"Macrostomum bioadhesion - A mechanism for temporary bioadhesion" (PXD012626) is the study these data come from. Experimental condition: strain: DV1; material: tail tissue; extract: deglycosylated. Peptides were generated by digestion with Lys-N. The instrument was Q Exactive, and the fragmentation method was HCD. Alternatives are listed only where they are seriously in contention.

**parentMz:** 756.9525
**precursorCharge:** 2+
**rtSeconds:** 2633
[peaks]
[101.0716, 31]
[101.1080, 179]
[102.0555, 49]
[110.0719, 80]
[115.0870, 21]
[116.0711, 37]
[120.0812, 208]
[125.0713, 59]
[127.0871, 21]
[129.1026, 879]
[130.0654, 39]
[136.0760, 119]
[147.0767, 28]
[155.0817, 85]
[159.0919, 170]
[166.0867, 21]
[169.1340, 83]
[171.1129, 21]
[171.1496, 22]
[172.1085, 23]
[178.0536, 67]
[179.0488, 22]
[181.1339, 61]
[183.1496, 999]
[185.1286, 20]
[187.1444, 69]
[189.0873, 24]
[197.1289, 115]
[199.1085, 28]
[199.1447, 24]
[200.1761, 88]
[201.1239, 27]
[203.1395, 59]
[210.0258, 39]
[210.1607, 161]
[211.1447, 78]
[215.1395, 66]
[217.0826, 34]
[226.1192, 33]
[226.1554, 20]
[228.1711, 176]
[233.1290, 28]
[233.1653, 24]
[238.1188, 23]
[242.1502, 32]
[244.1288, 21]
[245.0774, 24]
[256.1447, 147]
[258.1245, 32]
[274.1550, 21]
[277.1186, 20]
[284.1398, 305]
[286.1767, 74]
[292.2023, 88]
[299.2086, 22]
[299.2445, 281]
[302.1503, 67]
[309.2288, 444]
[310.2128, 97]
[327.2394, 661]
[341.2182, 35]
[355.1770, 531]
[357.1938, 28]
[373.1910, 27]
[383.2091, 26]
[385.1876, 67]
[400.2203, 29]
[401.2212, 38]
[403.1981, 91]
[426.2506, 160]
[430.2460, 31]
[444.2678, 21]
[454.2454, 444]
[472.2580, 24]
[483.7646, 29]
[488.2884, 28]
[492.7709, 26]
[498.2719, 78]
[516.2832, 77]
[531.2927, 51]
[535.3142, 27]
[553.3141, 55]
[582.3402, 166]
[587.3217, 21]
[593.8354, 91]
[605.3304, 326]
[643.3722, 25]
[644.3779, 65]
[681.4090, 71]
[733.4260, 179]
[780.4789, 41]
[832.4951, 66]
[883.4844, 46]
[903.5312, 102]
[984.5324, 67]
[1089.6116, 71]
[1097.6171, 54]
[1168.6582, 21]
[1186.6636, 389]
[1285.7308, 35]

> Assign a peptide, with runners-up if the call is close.
KVVPWAVKPGFTIA 0.99

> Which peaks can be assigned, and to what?
101.1080 = a1 | 120.0812 = F immonium | 159.0919 = W immonium | 185.1286 = y2-H2O | 200.1761 = a2 | 203.1395 = y2 | 210.1607 = b2-H2O | 211.1447 = b2-NH3 | 228.1711 = b2 | 286.1767 = y3-H2O | 299.2086 = internal AVK | 299.2445 = a3 | 302.1503 = internal PGF | 309.2288 = b3-H2O | 310.2128 = b3-NH3 | 327.2394 = b3 | 355.1770 = internal PWA | 357.1938 = internal WAV | 383.2091 = internal VPW | 403.1981 = internal PGFT | 430.2460 = internal KPGF | 454.2454 = internal VPWA | 516.2832 = internal PGFTI | 582.3402 = internal PWAVK | 587.3217 = y6-H2O | 593.8354 = y11 2+ | 605.3304 = y6 | 643.3722 = y12 2+ | 681.4090 = b6 | 733.4260 = y7 | 780.4789 = b7 | 832.4951 = y8 | 903.5312 = y9 | 1089.6116 = y10 | 1168.6582 = y11-H2O | 1186.6636 = y11 | 1285.7308 = y12